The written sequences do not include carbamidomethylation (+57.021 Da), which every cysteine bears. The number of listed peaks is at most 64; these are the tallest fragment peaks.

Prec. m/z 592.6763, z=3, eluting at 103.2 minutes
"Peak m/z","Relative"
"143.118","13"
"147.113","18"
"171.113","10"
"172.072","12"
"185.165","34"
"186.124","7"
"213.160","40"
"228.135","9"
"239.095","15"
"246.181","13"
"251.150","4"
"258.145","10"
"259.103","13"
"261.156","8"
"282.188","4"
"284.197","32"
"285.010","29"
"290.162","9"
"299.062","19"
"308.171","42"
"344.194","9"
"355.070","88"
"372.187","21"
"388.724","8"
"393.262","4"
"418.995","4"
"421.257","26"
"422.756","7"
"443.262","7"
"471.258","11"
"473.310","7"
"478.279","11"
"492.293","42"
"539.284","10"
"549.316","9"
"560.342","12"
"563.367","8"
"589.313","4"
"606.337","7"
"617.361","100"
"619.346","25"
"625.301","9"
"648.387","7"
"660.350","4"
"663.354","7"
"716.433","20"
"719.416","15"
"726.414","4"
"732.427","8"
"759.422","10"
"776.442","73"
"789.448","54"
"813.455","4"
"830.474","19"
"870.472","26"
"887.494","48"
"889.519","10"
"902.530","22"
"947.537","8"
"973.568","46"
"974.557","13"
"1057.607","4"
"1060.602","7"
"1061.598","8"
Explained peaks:
147.113: y1 +K
246.181: y2 +V
473.310: y4 +NL
560.342: y5 +S
617.361: y6 +G
716.433: y7 +V
830.474: y8 +N
887.494: y9 +G
1057.607: y11 +GL
171.113: b2 +GL
308.171: b3 +H
421.257: b4 +I
492.293: b5 +A
719.416: b7 +VQ
776.442: b8 +G
388.724: b8(2+)
889.519: b9 +L
813.455: y8-17
870.472: y9-17
726.414: y15-17(2+)
290.162: b3-18
759.422: b8-17
143.118: a2
393.262: a4
172.072: internal GN
228.135: internal VQ
251.150: internal LH
259.103: internal GSN
372.187: internal GSNL
Interpretation: GLHIAVQGLGNVGSNLVK
Conf.: weak, 50%
Other contenders: GIHIAVQGLGNVGSNLVK [weak, 50%]
These differ only by I and L, which have the same mass.
Observed mass: 1775.007 Da
Further peaks fit a co-eluting peptide: VLALGISASLNK (2+, m/z 593.36): b2 213.160, y2 261.156, b3 284.197, y6 619.346, y7 732.427, y8 789.448, y9 902.530, y10 973.568

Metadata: Sample conditions: organism: Bdellovibrio bacteriovorus; material: cells; extract: whole cell extract; method: Q Exactive, HCD, 120 min gradient. Protein cleavage by trypsin. Dissociation method: HCD.